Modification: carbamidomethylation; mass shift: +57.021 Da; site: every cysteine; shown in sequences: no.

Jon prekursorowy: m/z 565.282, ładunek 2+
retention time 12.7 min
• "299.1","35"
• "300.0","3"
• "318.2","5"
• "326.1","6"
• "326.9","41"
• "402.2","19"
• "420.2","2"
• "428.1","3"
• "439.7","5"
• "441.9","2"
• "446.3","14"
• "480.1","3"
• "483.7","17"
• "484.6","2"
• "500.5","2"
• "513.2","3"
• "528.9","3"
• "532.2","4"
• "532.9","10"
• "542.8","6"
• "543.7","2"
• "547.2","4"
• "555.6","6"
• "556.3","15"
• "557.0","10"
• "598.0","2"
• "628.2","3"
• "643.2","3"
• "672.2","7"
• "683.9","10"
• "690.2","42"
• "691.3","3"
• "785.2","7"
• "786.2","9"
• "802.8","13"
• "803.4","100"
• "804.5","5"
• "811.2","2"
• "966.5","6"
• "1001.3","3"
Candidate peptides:
1. YYIEDKNGK (99%)
Calculated mass: 1128.5451 Da
Matched intensity: 73%
From protein: 1,4-alpha-glucan branching enzyme GlgB (glgB, A0A2T5IN37)
Position in protein: 93-101
Peaks accounted for:
| m/z | ion |
|---|---|
| 318.2 | y3 |
| 446.3 | y4 |
| 690.2 | y6 |
| 803.4 | y7 |
| 402.2 | y7^2 |
| 483.7 | y8^2 |
| 326.9 | b2 |
| 672.2 | y6-H2O |
| 785.2 | y7-H2O |
| 786.2 | y7-NH3 |
| 299.1 | a2 |
| 556.3 | p-H2O^2 |
| 691.3 | y6 isotope |
| 804.5 | y7 isotope |

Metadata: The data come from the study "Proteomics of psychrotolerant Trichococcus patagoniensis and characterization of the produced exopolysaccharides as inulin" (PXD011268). Sample species: Trichococcus patagoniensis. Experimental condition: strain: DSM 18806T; material: cells; treatment: growth at 0 °C; extract: French press lysate, in-gel tryptic digest; fraction: gel slice b. The proteins underwent trypsin digestion. Fragmentation: CID; instrument: LTQ Orbitrap. Fragment tolerance: 0.5 m/z.